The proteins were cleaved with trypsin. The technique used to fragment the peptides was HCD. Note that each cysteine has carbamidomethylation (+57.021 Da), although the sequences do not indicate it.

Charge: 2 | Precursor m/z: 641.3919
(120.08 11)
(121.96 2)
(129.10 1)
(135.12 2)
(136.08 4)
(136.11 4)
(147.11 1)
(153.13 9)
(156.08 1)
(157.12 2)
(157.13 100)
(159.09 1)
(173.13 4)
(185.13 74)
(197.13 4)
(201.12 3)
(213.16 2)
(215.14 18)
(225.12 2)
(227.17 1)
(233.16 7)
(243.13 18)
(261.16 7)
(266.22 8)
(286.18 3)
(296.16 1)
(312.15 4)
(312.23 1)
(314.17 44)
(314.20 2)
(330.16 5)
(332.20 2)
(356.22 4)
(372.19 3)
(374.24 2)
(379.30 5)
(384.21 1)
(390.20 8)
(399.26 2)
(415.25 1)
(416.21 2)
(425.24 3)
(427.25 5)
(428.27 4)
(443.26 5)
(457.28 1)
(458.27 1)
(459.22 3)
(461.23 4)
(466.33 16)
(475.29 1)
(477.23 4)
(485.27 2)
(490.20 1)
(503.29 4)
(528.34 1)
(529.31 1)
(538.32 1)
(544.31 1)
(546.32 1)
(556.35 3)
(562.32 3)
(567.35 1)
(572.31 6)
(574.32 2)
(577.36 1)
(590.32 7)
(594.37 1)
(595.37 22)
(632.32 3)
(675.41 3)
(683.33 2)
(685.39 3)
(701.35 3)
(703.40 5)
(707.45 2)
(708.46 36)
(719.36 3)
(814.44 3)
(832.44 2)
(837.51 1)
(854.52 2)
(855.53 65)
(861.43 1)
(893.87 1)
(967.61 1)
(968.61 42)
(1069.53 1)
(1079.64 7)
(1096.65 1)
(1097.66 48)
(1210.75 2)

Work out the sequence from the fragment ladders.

For the precursor at m/z 641.3919 in charge state 2+, the neutral mass is 1280.769 Da.

y series, C-terminal end first, starting from the mass of water plus a proton (19.018):
y1 153.13: +134.11 = K(+6.02)
y2 266.22: +113.09 = L/I
y3 379.30: +113.08 = L/I
y4 466.33: +87.03 = S
y5 595.37: +129.04 = E
y6 708.46: +113.09 = L/I
y7 855.53: +147.07 = F
y8 968.61: +113.08 = L/I
y9 1097.66: +129.05 = E
y10 1210.75: +113.09 = L/I
Subtracting the last y ion from MH+: 71.03 = A

Starting from a proton (1.007), the b series reads from the N-terminus:
b2 185.13: +184.12 = a gap that fits A + L/I (order open)
b3 314.17: +129.04 = E
b4 427.25: +113.08 = L/I
b5 574.32: +147.07 = F

Peptide: ALELFLESLLK[Label:13C(6)] | calculated mass: 1280.769 Da. The mass differences alone cannot distinguish L from I.

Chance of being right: 0.99
Assigned peaks: 153.13 y1 +K[Label:13C(6)], 266.22 y2 +L, 379.30 y3 +L, 466.33 y4 +S, 595.37 y5 +E, 708.46 y6 +L, 855.53 y7 +F, 428.27 y7++, 968.61 y8 +L, 1097.66 y9 +E, 1210.75 y10 +L, 185.13 b2 +AL, 314.17 b3 +E, 427.25 b4 +L, 574.32 b5 +F, 135.12 y1-H2O, 136.11 y1-NH3, 577.36 y5-H2O, 837.51 y7-H2O, 1079.64 y9-H2O, 296.16 b3-H2O, 157.13 a2, 286.18 a3, 399.26 a4, 546.32 a5, 173.13 int. SL-CO, 201.12 int. SL, 215.14 int. LE-CO, 225.12 int. LE-H2O, 227.17 int. LL, 233.16 int. LF-CO, 243.13 int. LE, 261.16 int. LF, 312.15 int. LES-H2O, 314.20 int. SLL, 330.16 int. LES, 356.22 int. LEL, 372.19 int. ELF-H2O, 374.24 int. LFL, 390.20 int. ELF, 443.26 int. LESL, 477.23 int. FLES, 503.29 int. LELF, 120.08 immonium F